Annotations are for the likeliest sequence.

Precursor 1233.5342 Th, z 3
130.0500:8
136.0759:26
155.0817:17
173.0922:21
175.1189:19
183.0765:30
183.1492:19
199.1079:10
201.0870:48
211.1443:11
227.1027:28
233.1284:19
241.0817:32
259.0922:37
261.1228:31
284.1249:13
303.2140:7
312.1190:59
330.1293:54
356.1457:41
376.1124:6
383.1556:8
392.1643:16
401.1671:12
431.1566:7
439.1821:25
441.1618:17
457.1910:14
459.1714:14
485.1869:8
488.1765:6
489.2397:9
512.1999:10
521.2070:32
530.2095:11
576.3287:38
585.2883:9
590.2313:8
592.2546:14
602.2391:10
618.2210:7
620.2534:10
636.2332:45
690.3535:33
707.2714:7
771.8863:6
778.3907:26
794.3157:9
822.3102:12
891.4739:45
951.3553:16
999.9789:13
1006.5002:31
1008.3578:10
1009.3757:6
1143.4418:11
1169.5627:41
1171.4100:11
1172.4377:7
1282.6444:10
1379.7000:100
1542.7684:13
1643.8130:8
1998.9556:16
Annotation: 1379.7000 (y11), 312.1190 (b3-H2O), 330.1293 (b3), 201.0870 (b2), 636.2332 (internal PYMED), 891.4739 (y7), 356.1457 (internal PEE), 1169.5627 (y9), 576.3287 (y4), 259.0922 (internal EE), 690.3535 (y11++), 521.2070 (internal PYME), 241.0817 (internal EE-H2O), 1006.5002 (y8), 261.1228 (internal PY), 183.0765 (b2-H2O), 227.1027 (internal PE), 136.0759 (imm Y), 778.3907 (y6), 173.0922 (a2), 175.1189 (y1), 233.1284 (internal PY-CO), 183.1492 (internal PI-CO), 441.1618 (b4-H2O), 1998.9556 (y16), 392.1643 (internal PYM), 459.1714 (b4), 457.1910 (internal PEET), 1542.7684 (y12), 999.9789 (y16++), 401.1671 (internal AEEA), 822.3102 (internal PYMEDW), 211.1443 (internal PI), 530.2095 (b5), 620.2534 (internal PEETY), 512.1999 (b5-H2O), 1282.6444 (y10), 199.1079 (internal PE-CO), 585.2883 (y9++), 1643.8130 (y13), 431.1566 (internal EDW), 303.2140 (y2), 488.1765 (internal DWEG), 771.8863 (y12++)
Proposed sequence: EAEEAPYMEDWEGYPEETYPIYDLSDC[+57.0215]IKR 99%
PTMs: carbamidomethylation on C27
Formula: C164H232N36O58S2
Calculated monoisotopic mass: 3697.5753 Da
Bonds covered: 16 of 29
Neutral mass: 3697.581 Da
Order taken from the database: E1-A2, P6-Y14, P15-E17, S25-D26, C27-I28

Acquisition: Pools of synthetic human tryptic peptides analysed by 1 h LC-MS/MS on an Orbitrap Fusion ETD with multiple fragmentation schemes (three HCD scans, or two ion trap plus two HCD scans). Conditions of this sample: run type: standard. The spectra were recorded with HCD fragmentation. Origin: chemical peptide synthesis.